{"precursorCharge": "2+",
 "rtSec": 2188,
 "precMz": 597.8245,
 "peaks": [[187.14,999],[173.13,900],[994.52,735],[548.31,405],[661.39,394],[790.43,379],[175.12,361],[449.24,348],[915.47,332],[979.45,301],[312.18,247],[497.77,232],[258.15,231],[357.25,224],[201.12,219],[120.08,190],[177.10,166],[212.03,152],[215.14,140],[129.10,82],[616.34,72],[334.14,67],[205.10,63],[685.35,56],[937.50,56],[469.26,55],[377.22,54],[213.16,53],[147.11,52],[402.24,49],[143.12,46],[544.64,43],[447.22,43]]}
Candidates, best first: {"SLGFEIVHHR": 0.99}
PTMs: none | Elemental formula: C54H83N17O14 | Mass error: +3.3 ppm | Backbone bonds with an ion: 8 of 9 | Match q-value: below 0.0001 | Taxon: Brucella abortus | Observed mass: 1193.634 Da | Order taken from the database: S1-L2
Peak identities: 120.08 (F immonium) | 173.13 (a2) | 175.12 (y1) | 177.10 (GF-CO internal) | 201.12 (b2) | 205.10 (GF internal) | 213.16 (IV internal) | 258.15 (b3) | 312.18 (y2) | 334.14 (GFE internal) | 447.22 (LGFE internal) | 449.24 (y3) | 469.26 (y7^2+) | 497.77 (y8^2+) | 548.31 (y4) | 661.39 (y5) | 790.43 (y6) | 937.50 (y7) | 994.52 (y8)

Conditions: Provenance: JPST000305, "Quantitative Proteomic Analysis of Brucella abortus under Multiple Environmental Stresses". This sample is of Brucella abortus origin. Sample conditions: strain: 104-M; material: cells. Digested with trypsin. Data acquired on Q Exactive.